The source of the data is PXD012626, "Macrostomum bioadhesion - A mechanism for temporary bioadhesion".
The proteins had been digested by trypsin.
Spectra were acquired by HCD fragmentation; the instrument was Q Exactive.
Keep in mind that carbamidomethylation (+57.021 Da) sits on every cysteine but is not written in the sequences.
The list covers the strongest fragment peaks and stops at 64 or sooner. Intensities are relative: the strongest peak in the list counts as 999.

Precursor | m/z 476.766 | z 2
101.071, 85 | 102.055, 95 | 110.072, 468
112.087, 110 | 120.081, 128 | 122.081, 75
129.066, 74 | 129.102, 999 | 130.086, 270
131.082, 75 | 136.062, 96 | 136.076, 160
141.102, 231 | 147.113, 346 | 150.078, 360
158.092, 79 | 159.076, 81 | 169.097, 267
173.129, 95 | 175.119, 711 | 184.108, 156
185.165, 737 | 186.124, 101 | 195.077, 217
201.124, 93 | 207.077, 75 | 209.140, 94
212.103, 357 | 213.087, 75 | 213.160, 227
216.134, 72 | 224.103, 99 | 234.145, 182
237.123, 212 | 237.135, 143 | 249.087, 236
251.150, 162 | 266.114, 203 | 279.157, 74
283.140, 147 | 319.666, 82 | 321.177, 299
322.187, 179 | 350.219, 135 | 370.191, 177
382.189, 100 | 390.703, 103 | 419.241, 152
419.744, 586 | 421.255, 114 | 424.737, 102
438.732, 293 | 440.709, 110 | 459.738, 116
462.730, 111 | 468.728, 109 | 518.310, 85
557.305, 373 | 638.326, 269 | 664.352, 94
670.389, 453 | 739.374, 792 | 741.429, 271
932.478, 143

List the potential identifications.
NPALHVSSK
Chance of being right: 99%

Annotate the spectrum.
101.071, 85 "unknown" | 102.055, 95 "unknown" | 110.072, 468 "immonium H"
112.087, 110 "unknown" | 120.081, 128 "unknown" | 122.081, 75 "unknown"
129.066, 74 "unknown" | 129.102, 999 "y1-H2O" | 130.086, 270 "y1-NH3"
131.082, 75 "unknown" | 136.062, 96 "unknown" | 136.076, 160 "unknown"
141.102, 231 "unknown" | 147.113, 346 "y1" | 150.078, 360 "unknown"
158.092, 79 "unknown" | 159.076, 81 "unknown" | 169.097, 267 "unknown"
173.129, 95 "unknown" | 175.119, 711 "unknown" | 184.108, 156 "a2"
185.165, 737 "unknown" | 186.124, 101 "unknown" | 195.077, 217 "b2-NH3"
201.124, 93 "unknown" | 207.077, 75 "unknown" | 209.140, 94 "unknown"
212.103, 357 "b2" | 213.087, 75 "unknown" | 213.160, 227 "unknown"
216.134, 72 "y2-H2O" | 224.103, 99 "unknown" | 234.145, 182 "y2"
237.123, 212 "unknown" | 237.135, 143 "unknown" | 249.087, 236 "unknown"
251.150, 162 "unknown" | 266.114, 203 "b3-NH3" | 279.157, 74 "y5 2+"
283.140, 147 "b3" | 319.666, 82 "unknown" | 321.177, 299 "y3"
322.187, 179 "internal ALH" | 350.219, 135 "internal LHV" | 370.191, 177 "unknown"
382.189, 100 "unknown" | 390.703, 103 "unknown" | 419.241, 152 "internal PALH"
419.744, 586 "y8 2+" | 421.255, 114 "internal ALHV" | 424.737, 102 "unknown"
438.732, 293 "unknown" | 440.709, 110 "unknown" | 459.738, 116 "unknown"
462.730, 111 "unknown" | 468.728, 109 "unknown" | 518.310, 85 "internal PALHV"
557.305, 373 "y5" | 638.326, 269 "unknown" | 664.352, 94 "unknown"
670.389, 453 "y6" | 739.374, 792 "unknown" | 741.429, 271 "y7"
932.478, 143 "unknown"